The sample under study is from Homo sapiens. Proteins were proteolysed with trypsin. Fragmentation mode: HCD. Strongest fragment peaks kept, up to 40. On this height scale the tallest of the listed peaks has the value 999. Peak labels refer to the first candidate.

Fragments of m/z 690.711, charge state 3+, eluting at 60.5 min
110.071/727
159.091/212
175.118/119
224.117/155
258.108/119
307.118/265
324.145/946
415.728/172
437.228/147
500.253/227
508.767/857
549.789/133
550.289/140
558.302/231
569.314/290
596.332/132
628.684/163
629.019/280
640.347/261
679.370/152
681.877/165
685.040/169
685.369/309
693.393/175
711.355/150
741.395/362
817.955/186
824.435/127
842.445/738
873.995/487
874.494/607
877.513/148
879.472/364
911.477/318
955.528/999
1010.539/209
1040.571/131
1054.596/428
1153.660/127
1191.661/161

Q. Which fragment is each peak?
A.
175.118: y1 +R
569.314: y5
640.347: y6 +A
741.395: y7 +T
842.445: y8 +T
955.528: y9 +L
1054.596: y10 +V
1191.661: y11 +H
596.332: y11(2+)
873.995: y16(2+)
628.684: y17(3+) +H
324.145: b2 +WH
437.228: b3 +I
879.472: b7
508.767: b8(2+) +H
558.302: b9(2+) +V
824.435: y8-H2O
685.040: p-NH3(3+)
110.071: Imm-H
159.091: Imm-W
629.019: y17(3+)+i
685.369: p-NH3(3+)+i
874.494: y16(2+)+i

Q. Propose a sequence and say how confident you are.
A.
1) WHIDTILHVLTTAGTHVR (prob. 0.99)